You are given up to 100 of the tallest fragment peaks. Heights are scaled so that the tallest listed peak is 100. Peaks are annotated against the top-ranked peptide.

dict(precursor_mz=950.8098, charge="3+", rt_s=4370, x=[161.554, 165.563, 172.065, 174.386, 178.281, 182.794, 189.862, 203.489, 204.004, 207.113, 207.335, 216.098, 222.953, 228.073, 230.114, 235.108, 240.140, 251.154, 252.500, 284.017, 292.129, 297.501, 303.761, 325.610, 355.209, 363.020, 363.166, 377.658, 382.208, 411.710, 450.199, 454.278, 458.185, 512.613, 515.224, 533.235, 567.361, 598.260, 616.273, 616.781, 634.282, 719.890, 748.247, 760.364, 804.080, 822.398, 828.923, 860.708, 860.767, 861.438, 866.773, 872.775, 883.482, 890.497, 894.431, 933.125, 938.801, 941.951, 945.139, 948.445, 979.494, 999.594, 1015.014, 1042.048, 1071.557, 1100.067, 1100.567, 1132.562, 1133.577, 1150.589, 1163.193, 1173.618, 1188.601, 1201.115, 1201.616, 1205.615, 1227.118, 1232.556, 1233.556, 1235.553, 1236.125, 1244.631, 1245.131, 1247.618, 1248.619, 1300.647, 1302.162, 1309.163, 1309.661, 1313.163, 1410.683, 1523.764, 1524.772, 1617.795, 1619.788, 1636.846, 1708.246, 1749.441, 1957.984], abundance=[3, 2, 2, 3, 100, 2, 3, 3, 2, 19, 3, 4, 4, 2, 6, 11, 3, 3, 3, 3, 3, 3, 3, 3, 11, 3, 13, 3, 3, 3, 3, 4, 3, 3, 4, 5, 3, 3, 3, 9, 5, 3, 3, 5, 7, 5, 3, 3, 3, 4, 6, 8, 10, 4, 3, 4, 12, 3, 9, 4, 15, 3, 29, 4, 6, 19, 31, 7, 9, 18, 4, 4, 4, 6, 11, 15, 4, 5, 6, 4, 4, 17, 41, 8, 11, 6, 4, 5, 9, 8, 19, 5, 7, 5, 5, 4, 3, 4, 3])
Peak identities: y3 +AHK 355.21 | y4 +V 454.28 | y5 +L 567.36 | y8 +GMQ 883.48 | y10 +SY 1133.58 | y11 +N 1247.62 | y12 +Y 1410.68 | y13 +L 1523.76 | y14 +L 1636.85 | y17 +GYT 1957.98 | y17^2 979.49 | y18^2 +A 1015.01 | y19^2 +I 1071.56 | y20^2 +G 1100.07 | y21^2 +T 1150.59 | y22^2 +T 1201.12 | y23^2 +S 1244.63 | y24^3 +Q 872.78 | b2 +AY 235.11 | b3 +Q 363.17 | b4 +S 450.20 | b8 822.40 | y23-NH3^2 1236.13 | b5-H2O 533.24 | b6-H2O 634.28 | a2 207.11 | parent-NH3^3 945.14 | internal AGY 292.13 | y20^2 isotope 1100.57 | y22^2 isotope 1201.62 | y23^2 isotope 1245.13 | y11 isotope 1248.62 | y13 isotope 1524.77
Peptide candidates:
1) AYQSTTGIAGYTLLYNSYGMQLVAHK | almost certain
Mods: none | Formula: C129H196N32O39S | Error: +0.6 ppm | Cleavages seen: 17 of 25 | Protein: Fructose-1,6-bisphosphatase class 3 (fbp, Q45597) | Protein positions: 559-584 | Protein's organism: Bacillus subtilis

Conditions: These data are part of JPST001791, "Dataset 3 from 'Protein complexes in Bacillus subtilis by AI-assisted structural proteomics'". The analysed material came from Bacillus subtilis subsp. subtilis str. 168. Recorded for this sample: strain: 168; material: cells, soluble proteome; treatment: in-cell crosslinking with DSSO; extract: crosslinked peptides enriched by cation exchange and size exclusion chromatography. Digestion protease: trypsin. Spectrometer: Orbitrap Fusion Lumos.